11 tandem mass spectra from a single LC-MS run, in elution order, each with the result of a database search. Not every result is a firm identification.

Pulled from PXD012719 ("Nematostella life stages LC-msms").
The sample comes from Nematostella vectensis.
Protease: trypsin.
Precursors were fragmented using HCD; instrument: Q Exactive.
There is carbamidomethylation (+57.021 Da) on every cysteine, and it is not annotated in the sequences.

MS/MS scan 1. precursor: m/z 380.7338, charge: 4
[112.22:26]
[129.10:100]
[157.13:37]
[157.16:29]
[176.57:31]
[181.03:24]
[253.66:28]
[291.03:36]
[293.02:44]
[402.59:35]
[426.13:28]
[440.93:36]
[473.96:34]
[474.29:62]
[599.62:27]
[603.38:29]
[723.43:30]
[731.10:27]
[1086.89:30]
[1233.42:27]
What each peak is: -
Assignment: no confident match

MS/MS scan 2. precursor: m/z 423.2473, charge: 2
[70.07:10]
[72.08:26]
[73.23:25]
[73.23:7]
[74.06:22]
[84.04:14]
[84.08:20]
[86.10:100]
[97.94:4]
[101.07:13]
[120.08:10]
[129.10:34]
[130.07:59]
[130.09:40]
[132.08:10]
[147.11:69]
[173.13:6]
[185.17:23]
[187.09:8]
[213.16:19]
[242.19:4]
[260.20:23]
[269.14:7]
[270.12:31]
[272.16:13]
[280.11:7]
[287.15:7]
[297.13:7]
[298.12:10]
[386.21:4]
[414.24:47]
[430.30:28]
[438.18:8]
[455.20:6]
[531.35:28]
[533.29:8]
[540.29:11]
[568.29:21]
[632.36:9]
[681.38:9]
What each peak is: y(1)+ 147.11; y(2)+ 260.20; y(4)+ 430.30; y(5)+ 531.35; y(1)-H2O+ 129.10; y(1)-NH3+ 130.09; y(2)-H2O+ 242.19; b(2)-H2O+ 297.13; b(2)-NH3+ 298.12; b(4)-H2O+ 455.20; b(5)-H2O+ 568.29; b(6)-H2O+ 681.38; a(1)+ 101.07; a(2)+ 287.15; parent-H2O++ 414.24; TGL internal 272.16; immonium T 74.06; immonium Q-NH3 84.04; immonium K-NH3 84.08; immonium L/I 86.10
Assignment: QWTGLIK
Assignment confidence: 85%
Also possible: nothing close
PTMs: none
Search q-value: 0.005
Protein: Phospholipid scramblase (NEMVEDRAFT_v1g194606, A7SXP9)
Residues the ladder does not order: Q1-W2, G4-L5

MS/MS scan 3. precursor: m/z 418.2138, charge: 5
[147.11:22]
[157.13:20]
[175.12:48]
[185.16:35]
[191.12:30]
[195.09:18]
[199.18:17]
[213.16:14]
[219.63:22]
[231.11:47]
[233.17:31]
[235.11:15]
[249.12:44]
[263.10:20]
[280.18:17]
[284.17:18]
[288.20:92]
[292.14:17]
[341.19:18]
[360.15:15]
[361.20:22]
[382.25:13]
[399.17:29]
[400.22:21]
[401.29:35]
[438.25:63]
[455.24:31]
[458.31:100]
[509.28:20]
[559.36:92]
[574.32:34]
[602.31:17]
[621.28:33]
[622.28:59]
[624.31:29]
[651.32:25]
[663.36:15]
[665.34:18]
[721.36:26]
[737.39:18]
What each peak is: -
Assignment: not identified

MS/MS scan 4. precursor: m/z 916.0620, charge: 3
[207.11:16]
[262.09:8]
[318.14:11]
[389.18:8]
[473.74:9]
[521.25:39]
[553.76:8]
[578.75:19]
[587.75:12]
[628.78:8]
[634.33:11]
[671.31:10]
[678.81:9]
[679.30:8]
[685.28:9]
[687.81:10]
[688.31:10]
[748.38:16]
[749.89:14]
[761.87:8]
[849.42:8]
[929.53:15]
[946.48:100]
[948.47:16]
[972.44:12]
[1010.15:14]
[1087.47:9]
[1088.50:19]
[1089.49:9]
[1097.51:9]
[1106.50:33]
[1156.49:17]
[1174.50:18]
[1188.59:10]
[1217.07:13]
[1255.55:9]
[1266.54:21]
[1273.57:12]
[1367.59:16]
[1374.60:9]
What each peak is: -
Assignment: no peptide assigned

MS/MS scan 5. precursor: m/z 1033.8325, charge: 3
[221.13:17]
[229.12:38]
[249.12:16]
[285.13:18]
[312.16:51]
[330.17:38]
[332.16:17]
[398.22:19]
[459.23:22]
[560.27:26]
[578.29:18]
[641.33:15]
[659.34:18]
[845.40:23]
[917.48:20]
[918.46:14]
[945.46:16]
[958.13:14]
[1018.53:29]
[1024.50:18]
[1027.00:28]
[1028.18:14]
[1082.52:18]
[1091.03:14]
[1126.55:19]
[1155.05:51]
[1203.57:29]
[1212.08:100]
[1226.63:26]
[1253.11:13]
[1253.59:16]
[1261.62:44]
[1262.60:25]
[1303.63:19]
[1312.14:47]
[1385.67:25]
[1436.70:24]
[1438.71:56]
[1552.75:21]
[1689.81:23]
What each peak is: -
Assignment: no peptide assigned

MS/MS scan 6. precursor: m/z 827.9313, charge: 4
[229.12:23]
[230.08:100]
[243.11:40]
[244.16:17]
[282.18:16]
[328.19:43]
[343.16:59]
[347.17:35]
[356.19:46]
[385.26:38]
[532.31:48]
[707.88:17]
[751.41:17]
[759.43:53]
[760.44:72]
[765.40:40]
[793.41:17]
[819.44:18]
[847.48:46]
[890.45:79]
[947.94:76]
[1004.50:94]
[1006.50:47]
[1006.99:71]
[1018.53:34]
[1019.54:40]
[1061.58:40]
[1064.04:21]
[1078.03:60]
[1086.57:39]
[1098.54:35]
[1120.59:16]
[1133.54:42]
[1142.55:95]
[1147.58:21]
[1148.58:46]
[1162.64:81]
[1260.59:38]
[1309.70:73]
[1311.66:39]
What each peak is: -
Assignment: no confident match

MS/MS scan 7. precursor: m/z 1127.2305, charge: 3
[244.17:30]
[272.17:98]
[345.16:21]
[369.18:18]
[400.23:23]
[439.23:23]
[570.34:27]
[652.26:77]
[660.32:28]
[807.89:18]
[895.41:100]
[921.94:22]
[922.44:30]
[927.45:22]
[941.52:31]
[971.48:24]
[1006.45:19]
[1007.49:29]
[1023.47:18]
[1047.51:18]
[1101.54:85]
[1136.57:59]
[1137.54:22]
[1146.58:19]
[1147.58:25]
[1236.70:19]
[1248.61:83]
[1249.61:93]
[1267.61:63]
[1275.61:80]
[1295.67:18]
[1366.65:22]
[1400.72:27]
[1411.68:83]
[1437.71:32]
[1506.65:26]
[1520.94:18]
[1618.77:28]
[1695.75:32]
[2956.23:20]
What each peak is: -
Assignment: no confident match

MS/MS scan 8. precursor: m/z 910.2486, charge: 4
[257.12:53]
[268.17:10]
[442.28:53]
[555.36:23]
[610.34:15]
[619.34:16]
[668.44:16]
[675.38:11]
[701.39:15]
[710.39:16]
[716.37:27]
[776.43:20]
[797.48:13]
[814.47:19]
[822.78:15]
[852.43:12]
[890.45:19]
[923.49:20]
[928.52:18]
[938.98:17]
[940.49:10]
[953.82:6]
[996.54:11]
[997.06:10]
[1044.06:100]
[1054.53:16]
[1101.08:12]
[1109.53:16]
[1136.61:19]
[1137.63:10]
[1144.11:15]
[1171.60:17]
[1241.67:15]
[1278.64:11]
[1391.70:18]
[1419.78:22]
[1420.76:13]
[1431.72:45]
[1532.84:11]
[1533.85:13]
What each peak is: -
Assignment: no confident match

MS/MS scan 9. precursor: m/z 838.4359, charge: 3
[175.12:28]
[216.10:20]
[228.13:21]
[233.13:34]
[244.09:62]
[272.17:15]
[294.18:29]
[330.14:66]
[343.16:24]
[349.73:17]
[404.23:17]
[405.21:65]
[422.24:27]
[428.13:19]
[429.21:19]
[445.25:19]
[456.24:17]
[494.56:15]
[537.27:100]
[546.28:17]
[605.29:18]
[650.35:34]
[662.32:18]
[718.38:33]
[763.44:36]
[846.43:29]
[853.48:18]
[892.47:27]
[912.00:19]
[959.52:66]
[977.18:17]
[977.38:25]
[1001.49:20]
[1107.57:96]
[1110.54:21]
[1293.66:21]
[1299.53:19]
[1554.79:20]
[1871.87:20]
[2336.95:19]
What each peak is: -
Assignment: unidentified

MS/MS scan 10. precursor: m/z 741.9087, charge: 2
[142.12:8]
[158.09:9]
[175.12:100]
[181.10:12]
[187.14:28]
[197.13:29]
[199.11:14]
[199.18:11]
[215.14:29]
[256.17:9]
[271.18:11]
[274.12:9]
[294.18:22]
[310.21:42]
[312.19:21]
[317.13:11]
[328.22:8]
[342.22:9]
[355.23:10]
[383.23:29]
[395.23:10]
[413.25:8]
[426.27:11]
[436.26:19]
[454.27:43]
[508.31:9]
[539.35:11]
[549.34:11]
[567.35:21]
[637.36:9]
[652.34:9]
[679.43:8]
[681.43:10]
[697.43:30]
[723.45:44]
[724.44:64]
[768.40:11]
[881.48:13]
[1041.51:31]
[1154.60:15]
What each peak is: -
Assignment: no peptide assigned

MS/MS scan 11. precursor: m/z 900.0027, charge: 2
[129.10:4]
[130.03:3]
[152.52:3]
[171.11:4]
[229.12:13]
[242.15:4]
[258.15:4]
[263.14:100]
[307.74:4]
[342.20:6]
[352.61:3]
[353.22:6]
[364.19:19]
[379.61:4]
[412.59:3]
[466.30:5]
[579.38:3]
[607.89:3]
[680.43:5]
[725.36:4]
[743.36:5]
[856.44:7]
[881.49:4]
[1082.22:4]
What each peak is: -
Assignment: unidentified